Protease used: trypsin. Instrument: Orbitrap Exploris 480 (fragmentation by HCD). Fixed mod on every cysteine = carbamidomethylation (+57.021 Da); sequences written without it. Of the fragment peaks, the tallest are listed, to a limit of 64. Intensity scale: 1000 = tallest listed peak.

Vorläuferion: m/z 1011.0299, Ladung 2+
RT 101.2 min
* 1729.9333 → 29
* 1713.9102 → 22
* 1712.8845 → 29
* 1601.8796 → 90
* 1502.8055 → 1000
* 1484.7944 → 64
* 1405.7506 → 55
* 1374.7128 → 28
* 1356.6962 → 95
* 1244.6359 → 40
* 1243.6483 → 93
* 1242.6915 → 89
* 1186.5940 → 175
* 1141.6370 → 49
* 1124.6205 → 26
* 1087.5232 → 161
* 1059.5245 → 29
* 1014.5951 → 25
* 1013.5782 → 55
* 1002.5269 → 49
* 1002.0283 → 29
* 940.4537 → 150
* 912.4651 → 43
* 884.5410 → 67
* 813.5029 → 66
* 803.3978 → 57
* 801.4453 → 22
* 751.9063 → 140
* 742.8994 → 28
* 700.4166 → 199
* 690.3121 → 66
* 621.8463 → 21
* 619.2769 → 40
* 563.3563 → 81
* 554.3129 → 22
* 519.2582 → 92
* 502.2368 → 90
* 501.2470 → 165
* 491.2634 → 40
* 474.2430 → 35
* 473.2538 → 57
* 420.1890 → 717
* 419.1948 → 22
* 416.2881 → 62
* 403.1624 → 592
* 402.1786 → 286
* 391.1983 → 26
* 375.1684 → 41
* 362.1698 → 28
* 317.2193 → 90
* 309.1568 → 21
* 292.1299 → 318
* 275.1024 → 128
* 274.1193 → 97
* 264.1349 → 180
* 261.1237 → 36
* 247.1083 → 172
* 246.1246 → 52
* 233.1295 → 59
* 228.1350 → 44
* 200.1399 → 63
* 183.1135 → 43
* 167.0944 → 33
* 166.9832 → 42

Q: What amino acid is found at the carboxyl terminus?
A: K, lysine.

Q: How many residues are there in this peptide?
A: Residues: 17.

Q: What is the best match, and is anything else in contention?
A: QYQVPYTQEALHFVGLK
P(correct): 0.99

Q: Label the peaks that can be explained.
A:
200.1399 int. QV-CO
228.1350 int. QV
233.1295 int. PY-CO
261.1237 int. PY
264.1349 a2+
274.1193 b2-H2O+
275.1024 b2-NH3+
292.1299 b2+
317.2193 y3+
362.1698 int. PYT
391.1983 int. YQV
402.1786 b3-H2O+
403.1624 b3-NH3+
416.2881 y4+
420.1890 b3+
491.2634 a4+
501.2470 b4-H2O+
502.2368 b4-NH3+
519.2582 b4+
563.3563 y5+
619.2769 int. PYTQE
621.8463 y11++
690.3121 int. PYTQEA
700.4166 y6+
742.8994 y13-H2O++
751.9063 y13++
801.4453 y14++
803.3978 b13++
813.5029 y7+
884.5410 y8+
1002.0283 precursor-H2O++
1002.5269 precursor-NH3++
1013.5782 y9+
1124.6205 y10-NH3+
1141.6370 y10+
1242.6915 y11+
1405.7506 y12+
1484.7944 y13-H2O+
1502.8055 y13+
1601.8796 y14+
1729.9333 y15+

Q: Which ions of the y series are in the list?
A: y3, y4, y5, y6, y7, y8, y9, y10, y11, y12, y13, y14 and y15.

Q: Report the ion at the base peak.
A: For m/z 1502.8055, the assignment is y13+: the last 13 residues (PYTQEALHFVGLK), charge 1+.

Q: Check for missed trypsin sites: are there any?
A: None.